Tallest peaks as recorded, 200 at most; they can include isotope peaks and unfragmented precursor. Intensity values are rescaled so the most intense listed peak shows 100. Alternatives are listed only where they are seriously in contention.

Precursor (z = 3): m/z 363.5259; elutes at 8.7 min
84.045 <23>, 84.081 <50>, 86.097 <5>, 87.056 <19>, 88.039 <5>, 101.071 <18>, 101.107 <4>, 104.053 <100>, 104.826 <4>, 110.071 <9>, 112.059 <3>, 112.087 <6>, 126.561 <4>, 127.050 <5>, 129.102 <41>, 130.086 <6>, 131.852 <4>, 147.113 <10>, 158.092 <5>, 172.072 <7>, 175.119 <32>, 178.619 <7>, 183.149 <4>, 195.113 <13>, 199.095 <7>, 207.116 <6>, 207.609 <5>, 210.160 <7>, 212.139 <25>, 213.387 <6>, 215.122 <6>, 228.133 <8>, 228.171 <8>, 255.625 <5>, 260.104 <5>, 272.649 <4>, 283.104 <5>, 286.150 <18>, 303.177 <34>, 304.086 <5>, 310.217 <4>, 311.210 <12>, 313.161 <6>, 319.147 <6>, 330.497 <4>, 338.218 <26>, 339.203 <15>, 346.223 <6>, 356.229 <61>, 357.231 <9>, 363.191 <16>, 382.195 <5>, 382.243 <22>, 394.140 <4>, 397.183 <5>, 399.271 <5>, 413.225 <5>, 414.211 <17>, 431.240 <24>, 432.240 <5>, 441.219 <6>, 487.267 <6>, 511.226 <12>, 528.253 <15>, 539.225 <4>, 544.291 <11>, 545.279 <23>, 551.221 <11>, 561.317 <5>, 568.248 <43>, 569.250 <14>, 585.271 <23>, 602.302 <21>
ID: KVQMGNQQR
Conf.: near certain, 99%
Modified residues: none
Theoretical neutral mass: 1087.5557 Da
Precursor error: +0.2 ppm
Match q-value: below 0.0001
Order not fixed by the main ion series: K1-V2
Ion assignments:
- 175.119: y(1)
- 303.177: y(2)
- 431.240: y(3)
- 545.279: y(4)
- 602.302: y(5)
- 228.171: b(2)
- 356.229: b(3)
- 178.619: b(3) 2+
- 487.267: b(4)
- 544.291: b(5)
- 272.649: b(5) 2+
- 158.092: y(1)-NH3
- 286.150: y(2)-NH3
- 413.225: y(3)-H2O
- 414.211: y(3)-NH3
- 207.609: y(3)-NH3 2+
- 528.253: y(4)-NH3
- 585.271: y(5)-NH3
- 210.160: b(2)-H2O
- 338.218: b(3)-H2O
- 339.203: b(3)-NH3
- 101.107: a(1)
- 172.072: internal-GN
- 228.133: internal-VQ
- 260.104: internal-QM
- 84.045: immonium Q-NH3
- 84.081: immonium K-NH3
- 87.056: immonium N
- 101.071: immonium Q
- 104.053: immonium M
- 112.087: immonium R-NH3
- 357.231: b(3) isotope
- 432.240: y(3) isotope

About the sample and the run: This one is from Maribacter sp. MAR_2009_72. Conditions of this sample: strain: MAR_2009_72 (DSM 29384); material: cells; medium: HaHa_100V with 0.3 g/L casamino acids; treatment: galactose; dose: 2 g/L; time: harvest at OD600 0.25. Peptides were generated by digestion with trypsin. Instrument used: Q Exactive HF. Fragmentation used: HCD.